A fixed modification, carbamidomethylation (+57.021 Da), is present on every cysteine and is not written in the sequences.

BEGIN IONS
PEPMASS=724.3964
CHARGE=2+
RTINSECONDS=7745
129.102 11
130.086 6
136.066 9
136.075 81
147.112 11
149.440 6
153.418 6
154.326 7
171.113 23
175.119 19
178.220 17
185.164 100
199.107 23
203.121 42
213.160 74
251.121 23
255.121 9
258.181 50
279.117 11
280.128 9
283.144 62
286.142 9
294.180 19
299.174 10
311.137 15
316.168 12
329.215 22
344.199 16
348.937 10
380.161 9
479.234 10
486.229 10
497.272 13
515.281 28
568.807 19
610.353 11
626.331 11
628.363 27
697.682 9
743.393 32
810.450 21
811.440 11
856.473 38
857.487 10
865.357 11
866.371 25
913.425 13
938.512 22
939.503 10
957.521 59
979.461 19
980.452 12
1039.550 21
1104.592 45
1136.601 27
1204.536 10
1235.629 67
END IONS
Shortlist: unknown
Neutral mass: 1446.778 Da

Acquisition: The analysed material came from Homo sapiens. Recorded for this sample: material: retinal pigment epithelium, organelle-enriched fraction; clinical group: early AMD (Minnesota Grading System stage 2). Proteins were subjected to digestion with trypsin. MS instrument: Orbitrap Fusion Lumos.